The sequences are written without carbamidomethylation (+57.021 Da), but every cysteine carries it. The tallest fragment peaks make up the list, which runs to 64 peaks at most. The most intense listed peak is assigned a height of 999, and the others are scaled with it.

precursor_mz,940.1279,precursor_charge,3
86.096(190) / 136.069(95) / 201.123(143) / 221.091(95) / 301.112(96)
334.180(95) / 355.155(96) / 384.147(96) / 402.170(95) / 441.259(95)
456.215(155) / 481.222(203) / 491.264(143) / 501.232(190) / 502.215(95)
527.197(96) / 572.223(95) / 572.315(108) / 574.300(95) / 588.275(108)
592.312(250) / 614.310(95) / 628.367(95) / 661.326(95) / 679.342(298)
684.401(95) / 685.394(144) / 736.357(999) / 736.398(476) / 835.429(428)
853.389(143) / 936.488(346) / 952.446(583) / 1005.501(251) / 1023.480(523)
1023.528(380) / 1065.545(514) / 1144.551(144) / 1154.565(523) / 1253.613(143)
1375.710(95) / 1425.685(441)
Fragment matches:
ion	m/z
y(4)	491.264
y(5)	592.312
y(6)	679.342
y(7)	736.357
y(8)	835.429
y(9)	936.488
y(10)	1023.528
y(11)	1154.565
y(12)	1253.613
y(14)	1425.685
b(2)	221.091
b(3)	334.180
b(4)	481.222
b(8)	853.389
b(9)	952.446
b(10)	1065.545
y(5)-H2O	574.300
y(6)-H2O	661.326
y(10)-H2O	1005.501
b(13)-H2O	1375.710
L/I immonium	86.096
Putative peptide: GYLM[Oxidation]SGDLVIVTQGDVMSTVGSTNTTR [high, 99%]
Modified residues: oxidation on M4
Molecular formula: C117H196N32O44S2
Calculated monoisotopic mass: 2817.3525 Da
Bond coverage: 16 of 26
Stretches of unproven order: G1-Y2, S5-L8, V11-Q13, G14-D15, N24-R27

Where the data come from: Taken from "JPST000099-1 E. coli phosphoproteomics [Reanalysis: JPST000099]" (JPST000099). Taxonomy: Escherichia coli. Experimental condition: extract: phosphopeptide enrichment. Protease used: trypsin. Acquisition instrument: TripleTOF 5600.